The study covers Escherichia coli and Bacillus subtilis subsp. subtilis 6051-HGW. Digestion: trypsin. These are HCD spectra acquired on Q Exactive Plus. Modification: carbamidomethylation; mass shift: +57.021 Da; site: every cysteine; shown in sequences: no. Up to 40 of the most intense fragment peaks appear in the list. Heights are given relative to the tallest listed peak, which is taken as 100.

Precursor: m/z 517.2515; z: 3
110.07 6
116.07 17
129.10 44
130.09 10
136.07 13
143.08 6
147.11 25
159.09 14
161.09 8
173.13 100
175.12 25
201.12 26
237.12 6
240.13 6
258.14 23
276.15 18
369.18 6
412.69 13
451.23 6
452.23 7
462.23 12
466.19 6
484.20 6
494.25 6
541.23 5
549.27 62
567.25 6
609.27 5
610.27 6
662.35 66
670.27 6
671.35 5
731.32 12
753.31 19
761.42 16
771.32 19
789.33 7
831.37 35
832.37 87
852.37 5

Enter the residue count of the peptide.
The peptide has 13 residues.

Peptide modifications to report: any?
No, there is none to report.

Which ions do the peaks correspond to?
147.11 = y1, 276.15 = y2, 462.23 = y3, 549.27 = y4, 662.35 = y5, 761.42 = y6, 789.33 = b7, 129.10 = y1-H2O, 130.09 = y1-NH3, 258.14 = y2-H2O, 484.20 = b4-H2O, 541.23 = b5-H2O, 670.27 = b6-H2O, 771.32 = b7-H2O, 159.09 = imm(W)

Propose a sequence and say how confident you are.
EEKDGETVISWEK
Assignment confidence: 99%

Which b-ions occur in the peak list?
b7.